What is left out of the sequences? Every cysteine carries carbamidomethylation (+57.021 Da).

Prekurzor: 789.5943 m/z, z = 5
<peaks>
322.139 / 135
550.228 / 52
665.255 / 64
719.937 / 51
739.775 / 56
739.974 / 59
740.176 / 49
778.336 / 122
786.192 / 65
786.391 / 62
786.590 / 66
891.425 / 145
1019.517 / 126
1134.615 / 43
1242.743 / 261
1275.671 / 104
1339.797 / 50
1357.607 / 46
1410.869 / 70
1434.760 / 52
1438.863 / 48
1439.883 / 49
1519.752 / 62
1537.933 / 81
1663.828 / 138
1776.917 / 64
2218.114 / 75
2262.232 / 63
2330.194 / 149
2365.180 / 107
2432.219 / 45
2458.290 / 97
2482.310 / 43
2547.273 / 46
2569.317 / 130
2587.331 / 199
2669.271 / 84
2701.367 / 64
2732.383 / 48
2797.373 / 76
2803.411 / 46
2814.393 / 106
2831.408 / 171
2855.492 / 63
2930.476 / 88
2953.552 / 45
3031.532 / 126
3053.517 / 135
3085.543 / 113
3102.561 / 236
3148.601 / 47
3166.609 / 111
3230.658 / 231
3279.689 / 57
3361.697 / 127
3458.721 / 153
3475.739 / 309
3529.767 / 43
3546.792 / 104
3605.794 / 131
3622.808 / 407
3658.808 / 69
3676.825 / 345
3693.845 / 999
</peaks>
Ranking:
1. SYAFNMKATVEDEKLQGK(+42.05)INDEDKQKILDKCNE	55%
2. SYAFNMKATVEDEK(+42.05)LQGKINDEDKQKILDKCNE	25%
Localization is not certain.
Neutral mass: 3942.935 Da
Annotated peaks (first sequence):
<peaks>
322.139 / 135 <b3>
550.228 / 52 <y4>
665.255 / 64 <y5>
719.937 / 51 <?>
739.775 / 56 <?>
739.974 / 59 <?>
740.176 / 49 <?>
778.336 / 122 <y6>
786.192 / 65 <prec-NH3 5+>
786.391 / 62 <prec-NH3 5+ iso1>
786.590 / 66 <prec-NH3 5+ iso2>
891.425 / 145 <y7>
1019.517 / 126 <y8>
1134.615 / 43 <?>
1242.743 / 261 <?>
1275.671 / 104 <y10>
1339.797 / 50 <?>
1357.607 / 46 <b12>
1410.869 / 70 <?>
1434.760 / 52 <?>
1438.863 / 48 <?>
1439.883 / 49 <?>
1519.752 / 62 <y12>
1537.933 / 81 <?>
1663.828 / 138 <?>
1776.917 / 64 <?>
2218.114 / 75 <?>
2262.232 / 63 <?>
2330.194 / 149 <y19>
2365.180 / 107 <?>
2432.219 / 45 <?>
2458.290 / 97 <y20>
2482.310 / 43 <?>
2547.273 / 46 <?>
2569.317 / 130 <y21-H2O>
2587.331 / 199 <y21>
2669.271 / 84 <b23>
2701.367 / 64 <?>
2732.383 / 48 <?>
2797.373 / 76 <b24>
2803.411 / 46 <?>
2814.393 / 106 <y23-NH3>
2831.408 / 171 <y23>
2855.492 / 63 <?>
2930.476 / 88 <y24>
2953.552 / 45 <?>
3031.532 / 126 <y25>
3053.517 / 135 <b26>
3085.543 / 113 <y26-NH3>
3102.561 / 236 <y26>
3148.601 / 47 <b27-H2O>
3166.609 / 111 <b27>
3230.658 / 231 <y27>
3279.689 / 57 <b28>
3361.697 / 127 <y28>
3458.721 / 153 <y29-NH3>
3475.739 / 309 <y29>
3529.767 / 43 <?>
3546.792 / 104 <?>
3605.794 / 131 <y30-NH3>
3622.808 / 407 <y30>
3658.808 / 69 <?>
3676.825 / 345 <y31-NH3>
3693.845 / 999 <y31>
</peaks>

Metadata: Sample source (organism): Homo sapiens. Conditions of this sample: strain: HEK 293T cells (expression host); material: purified recombinant Sgk3 protein; extract: GluC digest. Proteolysis: Glu-C. Spectra from Q Exactive. Note that fragments of known charge are reported as if singly charged.